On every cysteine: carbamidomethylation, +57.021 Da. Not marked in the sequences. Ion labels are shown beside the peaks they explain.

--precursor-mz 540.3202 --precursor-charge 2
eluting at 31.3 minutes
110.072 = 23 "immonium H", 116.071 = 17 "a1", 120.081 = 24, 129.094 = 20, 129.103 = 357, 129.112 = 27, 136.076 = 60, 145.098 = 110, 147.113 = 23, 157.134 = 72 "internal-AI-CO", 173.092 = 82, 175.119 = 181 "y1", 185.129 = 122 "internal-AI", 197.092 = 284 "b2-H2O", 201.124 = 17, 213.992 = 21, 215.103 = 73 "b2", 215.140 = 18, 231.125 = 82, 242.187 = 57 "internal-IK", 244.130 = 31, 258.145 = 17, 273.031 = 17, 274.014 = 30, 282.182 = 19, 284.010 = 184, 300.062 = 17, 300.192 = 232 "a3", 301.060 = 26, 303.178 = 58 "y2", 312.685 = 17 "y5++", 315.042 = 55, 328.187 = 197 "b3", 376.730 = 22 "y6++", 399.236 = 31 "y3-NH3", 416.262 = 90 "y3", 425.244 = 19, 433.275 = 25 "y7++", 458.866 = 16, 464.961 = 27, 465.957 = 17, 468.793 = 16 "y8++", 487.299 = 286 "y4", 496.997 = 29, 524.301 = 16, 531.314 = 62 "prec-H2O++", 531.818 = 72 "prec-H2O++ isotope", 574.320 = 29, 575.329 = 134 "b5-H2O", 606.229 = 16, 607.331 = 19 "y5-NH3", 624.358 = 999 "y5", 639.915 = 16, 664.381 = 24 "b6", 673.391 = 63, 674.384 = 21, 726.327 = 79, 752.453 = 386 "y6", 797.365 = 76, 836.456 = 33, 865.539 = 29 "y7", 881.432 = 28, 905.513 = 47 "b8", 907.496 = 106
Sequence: [Acetyl]-TAIKHALQR, probability 0.99
Modified residues: acetylation on the N-terminus
Formula: C47H82N16O13
Monoisotopic mass: 1078.6247 Da
Mass error: +1.0 ppm
Backbone bonds with an ion: 8 of 8
Order taken from the database: none

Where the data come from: The analysed material came from Homo sapiens. Protease used: trypsin. The spectra were recorded with HCD fragmentation.